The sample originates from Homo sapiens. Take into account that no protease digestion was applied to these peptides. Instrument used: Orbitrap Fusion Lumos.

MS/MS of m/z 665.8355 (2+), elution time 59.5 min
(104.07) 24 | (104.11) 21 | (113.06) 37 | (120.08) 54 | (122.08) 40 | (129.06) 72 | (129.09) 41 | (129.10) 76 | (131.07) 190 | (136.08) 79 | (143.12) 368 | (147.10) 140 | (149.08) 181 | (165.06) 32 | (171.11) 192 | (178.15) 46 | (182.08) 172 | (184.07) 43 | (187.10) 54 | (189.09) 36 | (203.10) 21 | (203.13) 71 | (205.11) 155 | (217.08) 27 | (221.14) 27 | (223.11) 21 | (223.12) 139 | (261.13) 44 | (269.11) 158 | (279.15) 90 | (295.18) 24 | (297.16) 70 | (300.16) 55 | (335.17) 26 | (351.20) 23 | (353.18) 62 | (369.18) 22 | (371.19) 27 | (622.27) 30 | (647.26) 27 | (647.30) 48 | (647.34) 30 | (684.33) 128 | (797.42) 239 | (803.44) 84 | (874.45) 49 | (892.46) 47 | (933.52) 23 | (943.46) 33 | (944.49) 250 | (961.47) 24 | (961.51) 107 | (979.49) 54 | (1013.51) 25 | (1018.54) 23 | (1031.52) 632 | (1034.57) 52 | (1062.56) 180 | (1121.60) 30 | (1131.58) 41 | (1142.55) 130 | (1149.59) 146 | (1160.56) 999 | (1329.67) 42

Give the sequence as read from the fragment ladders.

The precursor, m/z 665.8355 with charge state 2+, has neutral mass 1329.656 Da.

Beginning at water plus a proton (19.018), read the y ions from the C-terminus:
y1 182.08: +163.06 = Y
y2 269.11: +87.03 = S
y ion 684.33: +415.22 = a stretch that the mass alone does not identify
y ion 797.42: +113.09 = L/I
y ion 944.49: +147.07 = F
y ion 1031.52: +87.03 = S
y ion 1160.56: +129.04 = E
Last y ion to MH+: 170.10 = perhaps A + V, or G + L/I (order unknown)

b-ion series, N-terminus onward, starting at 1.007 (a proton):
b2 171.11: +170.10 = perhaps A + V, or G + L/I (order unknown)
b3 300.16: +129.05 = E
b ion 647.34: +347.18 = a stretch that the mass alone does not identify
b ion 803.44: +156.10 = R
b ion 961.51: +158.07 = perhaps A + S, or G + T (order unknown)
b ion 1062.56: +101.05 = T
b ion 1149.59: +87.03 = S
Whole peptide (MH+, less water) minus the last b ion: 163.06 = Y

Reading, N- to C-terminus: (170.10 Da)ESFLR(158.07 Da)TSY (unresolved stretches are given as masses). I and L are not distinguished.

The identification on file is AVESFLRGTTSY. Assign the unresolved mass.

AV weighs 170.106, for the gap of 170.10.
GT weighs 158.069, for the gap of 158.07.
The peptide's calculated mass is 1329.656 Da.

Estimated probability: 0.99
Identified fragments:
182.08 → y1
269.11 → y2
684.33 → y6
797.42 → y7
944.49 → y8
1031.52 → y9
1160.56 → y10
171.11 → b2
300.16 → b3
647.34 → b6
803.44 → b7
961.51 → b9
1062.56 → b10
1149.59 → b11
1013.51 → y9-H2O
1142.55 → y10-H2O
369.18 → b4-H2O
1131.58 → b11-H2O
143.12 → a2
933.52 → a9
1034.57 → a10
1121.60 → a11
189.09 → internal-TS
203.10 → internal-TT
217.08 → internal-ES
120.08 → F immonium
136.08 → Y immonium